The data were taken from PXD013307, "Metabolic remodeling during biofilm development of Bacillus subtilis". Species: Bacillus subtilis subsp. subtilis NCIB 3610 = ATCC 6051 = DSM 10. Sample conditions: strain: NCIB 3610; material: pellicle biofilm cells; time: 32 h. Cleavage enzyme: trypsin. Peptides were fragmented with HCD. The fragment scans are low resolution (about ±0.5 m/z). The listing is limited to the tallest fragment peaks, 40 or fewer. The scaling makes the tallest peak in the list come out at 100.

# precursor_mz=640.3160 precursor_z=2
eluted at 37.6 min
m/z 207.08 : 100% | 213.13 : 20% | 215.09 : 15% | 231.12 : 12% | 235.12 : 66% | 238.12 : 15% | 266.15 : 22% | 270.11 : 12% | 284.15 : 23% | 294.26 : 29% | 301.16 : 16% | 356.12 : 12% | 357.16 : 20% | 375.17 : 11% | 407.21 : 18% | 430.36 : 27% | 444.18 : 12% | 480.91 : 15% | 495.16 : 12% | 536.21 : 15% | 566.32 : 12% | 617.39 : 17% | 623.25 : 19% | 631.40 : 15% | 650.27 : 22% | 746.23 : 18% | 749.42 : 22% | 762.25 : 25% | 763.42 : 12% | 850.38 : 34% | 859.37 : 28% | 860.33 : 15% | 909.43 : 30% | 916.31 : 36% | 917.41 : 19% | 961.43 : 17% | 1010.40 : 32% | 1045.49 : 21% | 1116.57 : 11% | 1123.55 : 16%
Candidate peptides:
1. YAEGPPEEIFK	99%
PTMs: none; Chemical formula: C60H86N12O19; Calculated mass: 1278.6132 Da; Precursor error: +3.3 ppm; Cleavages seen: 8 of 10; Source protein: Energy-coupling factor transporter ATP-binding protein EcfA1 (ecfA, P40735); Precursor neutral mass: 1278.617 Da; Residues whose order the peaks leave open: P6-E7, F10-K11
Peaks accounted for:
a_2: 207.08
b_2: 235.12
y_8: 916.31
y_2: 294.26
y_7: 859.37
y_7^2: 430.36
y_6: 762.25
y_9: 1045.49
y_8 13C: 917.41
y_3: 407.21
y_7 13C: 860.33
precursor-H2O^2: 631.40
y_4: 536.21
y_6 13C: 763.42
y_10: 1116.57